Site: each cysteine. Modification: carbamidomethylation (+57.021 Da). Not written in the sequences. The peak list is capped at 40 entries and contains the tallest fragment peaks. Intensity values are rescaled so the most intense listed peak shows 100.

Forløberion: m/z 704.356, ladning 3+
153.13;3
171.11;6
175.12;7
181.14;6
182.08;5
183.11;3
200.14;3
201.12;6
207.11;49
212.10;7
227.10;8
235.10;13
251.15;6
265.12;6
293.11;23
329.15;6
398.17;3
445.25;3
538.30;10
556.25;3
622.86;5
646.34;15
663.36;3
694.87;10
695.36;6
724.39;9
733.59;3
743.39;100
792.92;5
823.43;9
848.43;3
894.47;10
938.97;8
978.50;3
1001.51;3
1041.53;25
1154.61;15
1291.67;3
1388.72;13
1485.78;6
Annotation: {"171.11": "int AV", "175.12": "y1", "183.11": "int TV-H2O", "201.12": "int TV", "207.11": "a2", "235.10": "b2", "251.15": "int HL", "265.12": "int YE-CO", "293.11": "int YE", "398.17": "b3", "445.25": "int PPHL", "538.30": "y4", "646.34": "y11++", "663.36": "int PPHLFA", "694.87": "y12++", "743.39": "y13++", "792.92": "y14++", "823.43": "y7", "848.43": "y15-H2O++", "894.47": "y8", "938.97": "y16++", "1041.53": "y9", "1154.61": "y10", "1291.67": "y11", "1388.72": "y12", "1485.78": "y13"}
Proposed sequence: SFYEVPPHLFAVADTVYR (very high)
Molecular formula: C101H143N23O27 | Calculated monoisotopic mass: 2110.0524 Da | From protein: Unconventional myosin-Ic (MYO1C, O00159) | Organism: Homo sapiens | Precursor neutral mass: 2110.046 Da | Residues the ladder does not order: S1-F2, V12-D14, T15-Y17

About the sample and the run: Species sampled: Homo sapiens. The technique used to fragment the peptides was HCD.